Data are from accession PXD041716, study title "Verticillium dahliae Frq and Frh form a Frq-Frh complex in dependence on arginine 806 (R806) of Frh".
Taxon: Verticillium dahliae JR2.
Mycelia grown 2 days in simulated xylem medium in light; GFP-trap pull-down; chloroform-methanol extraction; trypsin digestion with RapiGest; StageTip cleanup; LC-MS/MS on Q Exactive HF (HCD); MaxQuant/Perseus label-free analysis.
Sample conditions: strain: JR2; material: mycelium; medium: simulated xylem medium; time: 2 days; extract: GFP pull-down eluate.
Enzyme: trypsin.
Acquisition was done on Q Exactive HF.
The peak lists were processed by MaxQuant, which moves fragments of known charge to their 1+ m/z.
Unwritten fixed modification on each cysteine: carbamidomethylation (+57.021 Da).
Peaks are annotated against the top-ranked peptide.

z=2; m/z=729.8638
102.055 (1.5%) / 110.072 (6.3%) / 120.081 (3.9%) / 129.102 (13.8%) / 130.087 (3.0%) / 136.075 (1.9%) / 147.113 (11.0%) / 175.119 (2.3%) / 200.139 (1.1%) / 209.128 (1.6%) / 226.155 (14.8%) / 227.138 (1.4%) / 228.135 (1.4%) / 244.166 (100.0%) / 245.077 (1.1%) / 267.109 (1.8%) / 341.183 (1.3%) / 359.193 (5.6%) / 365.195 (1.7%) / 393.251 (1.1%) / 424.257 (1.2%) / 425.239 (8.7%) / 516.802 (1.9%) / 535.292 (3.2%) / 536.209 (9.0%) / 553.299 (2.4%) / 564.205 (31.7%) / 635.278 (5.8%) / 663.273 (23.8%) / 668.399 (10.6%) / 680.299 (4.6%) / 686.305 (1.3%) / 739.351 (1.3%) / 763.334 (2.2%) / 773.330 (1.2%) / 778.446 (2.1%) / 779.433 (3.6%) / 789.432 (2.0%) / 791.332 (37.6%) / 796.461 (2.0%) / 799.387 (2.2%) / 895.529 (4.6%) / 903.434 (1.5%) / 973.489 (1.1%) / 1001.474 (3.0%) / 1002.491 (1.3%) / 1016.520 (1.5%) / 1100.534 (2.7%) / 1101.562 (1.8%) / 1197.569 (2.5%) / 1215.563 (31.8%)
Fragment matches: 147.113 (y1 +K) | 244.166 (y2 +P) | 359.193 (y3 +D) | 668.399 (y6 +PLV) | 796.461 (y7 +Q) | 895.529 (y8 +V) | 564.205 (b5) | 663.273 (b6 +V) | 791.332 (b7 +Q) | 1001.474 (b9 +PL) | 1100.534 (b10 +V) | 1215.563 (b11 +D) | 129.102 (y1-H2O) | 130.087 (y1-NH3) | 226.155 (y2-H2O) | 227.138 (y2-NH3) | 341.183 (y3-H2O) | 778.446 (y7-H2O) | 779.433 (y7-NH3) | 536.209 (a5) | 635.278 (a6) | 763.334 (a7) | 200.139 (int. VQ-CO) | 228.135 (int. VQ) | 245.077 (int. DE) | 267.109 (int. EH) | 365.195 (int. HVQ) | 425.239 (int. PLVD) | 102.055 (imm(E)) | 110.072 (imm(H))
ID: (-17.03)-QADEHVQPLVDPK
Certainty: 99%
Runners-up: nothing close
Theoretical neutral mass: 1457.7151 Da; Mass error: -1.4 ppm; Species: Verticillium dahliae; Residues whose order the peaks leave open: Q1-H5, P8-L9